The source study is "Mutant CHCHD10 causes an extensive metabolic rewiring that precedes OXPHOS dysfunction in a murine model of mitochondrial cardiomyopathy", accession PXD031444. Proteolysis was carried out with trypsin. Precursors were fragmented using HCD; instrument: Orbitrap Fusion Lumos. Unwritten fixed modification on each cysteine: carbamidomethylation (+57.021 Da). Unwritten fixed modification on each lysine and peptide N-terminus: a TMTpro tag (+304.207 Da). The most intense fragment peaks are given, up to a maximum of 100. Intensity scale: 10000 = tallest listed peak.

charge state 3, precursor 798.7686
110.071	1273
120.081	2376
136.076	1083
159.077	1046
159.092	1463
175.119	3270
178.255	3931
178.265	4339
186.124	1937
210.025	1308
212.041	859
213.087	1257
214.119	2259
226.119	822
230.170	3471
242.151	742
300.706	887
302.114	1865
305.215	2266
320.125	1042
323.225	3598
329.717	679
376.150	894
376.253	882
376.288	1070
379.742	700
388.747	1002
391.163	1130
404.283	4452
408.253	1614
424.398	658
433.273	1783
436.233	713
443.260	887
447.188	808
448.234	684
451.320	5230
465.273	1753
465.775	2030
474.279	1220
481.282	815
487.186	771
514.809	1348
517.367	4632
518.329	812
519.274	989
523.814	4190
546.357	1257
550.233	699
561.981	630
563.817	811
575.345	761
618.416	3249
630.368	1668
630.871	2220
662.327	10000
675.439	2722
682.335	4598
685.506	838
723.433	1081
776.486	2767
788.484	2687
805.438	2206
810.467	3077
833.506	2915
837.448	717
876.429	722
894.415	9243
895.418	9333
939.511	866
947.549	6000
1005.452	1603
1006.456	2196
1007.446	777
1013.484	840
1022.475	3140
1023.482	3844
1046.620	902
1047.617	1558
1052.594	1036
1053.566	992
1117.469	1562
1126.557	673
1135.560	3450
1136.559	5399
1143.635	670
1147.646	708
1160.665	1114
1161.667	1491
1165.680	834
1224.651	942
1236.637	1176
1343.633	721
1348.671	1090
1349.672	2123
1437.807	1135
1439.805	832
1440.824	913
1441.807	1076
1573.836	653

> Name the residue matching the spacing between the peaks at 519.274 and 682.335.
The peaks are 163.061 apart, matching tyrosine (Y) with residue mass 163.063.

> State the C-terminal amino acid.
Residue: arginine (R).

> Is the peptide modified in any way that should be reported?
No, nothing to report.

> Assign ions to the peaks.
175.119: y1 +R
448.234: y4 +MAA
519.274: y5 +A
682.335: y6 +Y
894.415: y8 +PD
1022.475: y9 +Q
1135.560: y10 +I
1348.671: y12 +NV
404.283: b1 +V
517.367: b2 +L
618.416: b3 +T
675.439: b4 +G
776.486: b5 +T
833.506: b6 +G
947.549: b7 +N
1046.620: b8 +V
1160.665: b9 +N
1005.452: y9-NH3
1143.635: b9-NH3
376.288: a1
376.150: PDY internal
447.188: PDYA internal
136.076: imm Y
305.215: intact tag
895.418: y8 iso1
1023.482: y9 iso1
1161.667: b9 iso1

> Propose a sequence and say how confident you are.
VLTGTGNVNVIQPDYAMAAR, near certain, 99%

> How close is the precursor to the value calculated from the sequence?
The theoretical m/z is 798.7639, which gives an error of +5.9 ppm.

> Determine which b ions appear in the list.
b1, b2, b3, b4, b5, b6, b7, b8 and b9.

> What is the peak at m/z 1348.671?
m/z 1348.671: y12, the last 12 residues (NVIQPDYAMAAR), charge 1+.

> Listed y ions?
y1, y4, y5, y6, y8, y9, y10 and y12.